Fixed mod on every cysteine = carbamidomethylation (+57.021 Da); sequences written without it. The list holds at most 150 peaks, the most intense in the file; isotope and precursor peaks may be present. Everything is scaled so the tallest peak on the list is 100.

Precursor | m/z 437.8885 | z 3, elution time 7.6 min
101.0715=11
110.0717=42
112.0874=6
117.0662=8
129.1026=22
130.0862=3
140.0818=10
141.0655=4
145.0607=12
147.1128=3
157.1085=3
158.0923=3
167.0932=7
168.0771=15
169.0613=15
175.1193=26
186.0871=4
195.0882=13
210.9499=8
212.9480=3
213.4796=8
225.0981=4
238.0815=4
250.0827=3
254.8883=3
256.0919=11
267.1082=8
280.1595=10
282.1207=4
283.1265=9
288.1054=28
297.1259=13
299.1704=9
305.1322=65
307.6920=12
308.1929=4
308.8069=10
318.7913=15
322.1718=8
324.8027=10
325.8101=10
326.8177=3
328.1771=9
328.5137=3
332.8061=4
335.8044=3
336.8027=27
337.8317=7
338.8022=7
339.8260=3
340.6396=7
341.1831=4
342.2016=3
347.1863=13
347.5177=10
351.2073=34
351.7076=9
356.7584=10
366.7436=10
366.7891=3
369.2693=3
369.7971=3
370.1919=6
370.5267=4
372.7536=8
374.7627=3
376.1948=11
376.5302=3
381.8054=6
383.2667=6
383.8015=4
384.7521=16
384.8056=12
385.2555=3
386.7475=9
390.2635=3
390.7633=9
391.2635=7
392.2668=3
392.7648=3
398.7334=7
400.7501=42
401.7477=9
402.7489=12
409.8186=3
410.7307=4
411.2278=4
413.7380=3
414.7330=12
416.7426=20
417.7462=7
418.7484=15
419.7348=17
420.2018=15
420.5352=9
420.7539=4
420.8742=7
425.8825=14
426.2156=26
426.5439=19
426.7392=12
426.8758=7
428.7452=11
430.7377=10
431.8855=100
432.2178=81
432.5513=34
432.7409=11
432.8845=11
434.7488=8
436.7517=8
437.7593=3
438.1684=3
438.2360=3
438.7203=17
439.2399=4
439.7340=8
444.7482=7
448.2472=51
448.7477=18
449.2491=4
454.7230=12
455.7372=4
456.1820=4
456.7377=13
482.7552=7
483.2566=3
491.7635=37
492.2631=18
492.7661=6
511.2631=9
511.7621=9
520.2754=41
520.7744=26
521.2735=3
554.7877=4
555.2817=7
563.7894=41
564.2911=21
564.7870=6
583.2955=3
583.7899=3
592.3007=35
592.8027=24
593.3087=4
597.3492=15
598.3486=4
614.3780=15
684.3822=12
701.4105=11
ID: QGSGSGHSPSRVR (99%)
Theoretical neutral mass: 1310.6440 Da
Precursor error: -0.2 ppm
Bond coverage: 9 of 12
Organism: Homo sapiens
Residues the ladder does not order: P9-V12
What each peak is:
- 431.89: parent-H2O^3+
- 432.22: parent-H2O^3+ isotope
- 448.25: y8^2+
- 110.07: Imm-H
- 563.79: y11^2+
- 520.28: y10^2+
- 491.76: y9^2+
- 592.30: y12^2+
- 432.55: parent-H2O^3+ 2nd isotope
- 351.21: y6^2+
- 520.77: y10^2+ isotope
- 175.12: y1
- 592.80: y12^2+ isotope
- 564.29: y11^2+ isotope
- 492.26: y9^2+ isotope
- 448.75: y8^2+ isotope
- 419.73: y7^2+
- 168.08: b2-H2O
- 614.38: y5
- 169.06: b2-NH3
- 597.35: y5-NH3
- 347.19: y10^3+
- 297.13: b7-H2O^2+
- 195.09: internal GH
- 145.06: internal GS
- 684.38: y6-NH3
- 307.69: y5^2+
- 101.07: a1
- 701.41: y6
- 432.88: parent-H2O^3+ 3rd isotope
- 376.19: y11^3+
- 256.09: b3-NH3
- 347.52: y10^3+ isotope
- 351.71: y6^2+ isotope
- 511.76: y10-NH3^2+
- 511.26: y10-H2O^2+
- 117.07: internal GS-CO
- 439.73: y8-NH3^2+
- 482.76: y9-H2O^2+
- 340.64: b8-H2O^2+
- 555.28: y11-NH3^2+
- 167.09: internal GH-CO
- 112.09: Imm-R-NH3
- 492.77: y9^2+ 2nd isotope
- 411.23: y7-NH3^2+
- 282.12: internal SGH
- 449.25: y8^2+ 2nd isotope
- 410.73: y7-H2O^2+
- 593.31: y12^2+ 2nd isotope
- 598.35: y5-NH3 isotope
- 456.18: b6-H2O
- 308.19: y5^2+ isotope
- 225.10: internal HS
- 186.09: b2
- 554.79: y11-H2O^2+
- 583.79: y12-NH3^2+
- 583.30: y12-H2O^2+
- 157.11: y1-H2O
- 376.53: y11^3+ isotope
- 521.27: y10^2+ 2nd isotope
- 483.26: y9-H2O^2+ isotope
- 342.20: y6-H2O^2+
- 158.09: a2

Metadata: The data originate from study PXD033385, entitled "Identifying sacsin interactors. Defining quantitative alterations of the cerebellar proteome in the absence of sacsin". Species listed for the study: Homo sapiens and Mus musculus. The sample: strain: SH-SY5Y; material: SH-SY5Y cells differentiated into neurons; genotype: wild type; treatment: anti-sacsin immunoprecipitation; extract: sacsin immunoprecipitation eluate; method: Q Exactive HF. Proteins were subjected to digestion with trypsin. The fragments were produced by HCD.